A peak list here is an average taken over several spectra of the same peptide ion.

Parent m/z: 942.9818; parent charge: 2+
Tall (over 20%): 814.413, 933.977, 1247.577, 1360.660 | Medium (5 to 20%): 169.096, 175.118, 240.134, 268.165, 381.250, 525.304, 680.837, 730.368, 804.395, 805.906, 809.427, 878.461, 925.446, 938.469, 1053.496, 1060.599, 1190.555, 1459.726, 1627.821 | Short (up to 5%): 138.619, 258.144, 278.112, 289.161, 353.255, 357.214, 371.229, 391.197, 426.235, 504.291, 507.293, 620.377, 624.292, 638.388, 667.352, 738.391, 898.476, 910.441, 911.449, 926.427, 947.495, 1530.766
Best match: EKPAVLGHDEAAYSKNR
Estimated confidence: confident
Modified residues: none
Formula: C81H129N25O27
Matched intensity: 85%
Bonds covered: 15 of 16
Source protein: Peptidoglycan-associated lipoprotein (pal, P0A912)
Protein positions: 151-167
Ion assignments:
y1	175.118
y2	289.161
y4	504.291
y5	667.352
y6	738.391
y7	809.427
y8	938.469
y9	1053.496
y10	1190.555
y11	1247.577
y11 2+	624.292
y12	1360.660
y12 2+	680.837
y13	1459.726
y13 2+	730.368
y14	1530.766
y15	1627.821
y15 2+	814.413
y16 2+	878.461
b2	258.144
b4	426.235
b5	525.304
b6	638.388
b9	947.495
y15-NH3 2+	805.906
b2-H2O	240.134
b5-H2O	507.293
b6-H2O	620.377
precursor-H2O 2+	933.977
internal-PA	169.096
internal-PAV	268.165
internal-PAVL	381.250

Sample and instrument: The sample comes from Escherichia coli. MS/MS fragmentation: HCD.